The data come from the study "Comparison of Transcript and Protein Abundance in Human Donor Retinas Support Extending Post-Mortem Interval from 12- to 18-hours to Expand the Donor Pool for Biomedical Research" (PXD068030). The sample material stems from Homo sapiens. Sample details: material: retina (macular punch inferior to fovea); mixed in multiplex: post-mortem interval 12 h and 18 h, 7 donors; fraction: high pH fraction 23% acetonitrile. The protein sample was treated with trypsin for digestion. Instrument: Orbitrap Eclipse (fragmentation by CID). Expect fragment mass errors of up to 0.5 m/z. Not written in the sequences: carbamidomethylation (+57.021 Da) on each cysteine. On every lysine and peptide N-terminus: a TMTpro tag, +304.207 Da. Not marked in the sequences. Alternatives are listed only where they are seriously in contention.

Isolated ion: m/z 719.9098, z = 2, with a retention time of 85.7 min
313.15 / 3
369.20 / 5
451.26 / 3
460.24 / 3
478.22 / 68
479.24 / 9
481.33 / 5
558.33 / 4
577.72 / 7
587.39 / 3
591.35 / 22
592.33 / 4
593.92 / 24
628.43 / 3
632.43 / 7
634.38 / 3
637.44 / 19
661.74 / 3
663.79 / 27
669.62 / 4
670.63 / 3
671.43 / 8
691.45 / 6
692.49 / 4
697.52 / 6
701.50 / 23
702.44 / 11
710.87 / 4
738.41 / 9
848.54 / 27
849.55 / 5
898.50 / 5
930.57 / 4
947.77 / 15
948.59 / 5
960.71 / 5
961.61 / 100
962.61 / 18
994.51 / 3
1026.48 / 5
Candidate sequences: {"ETVTILPGASF": 0.80}
Neutral mass: 1437.805 Da
Matched peaks:
- y5-H2O, 460.24
- y5, 478.22
- y5 13C, 479.24
- y6, 591.35
- y6 13C, 592.33
- b3, 634.38
- b5, 848.54
- b5 13C, 849.55
- b6, 961.61
- b6 13C, 962.61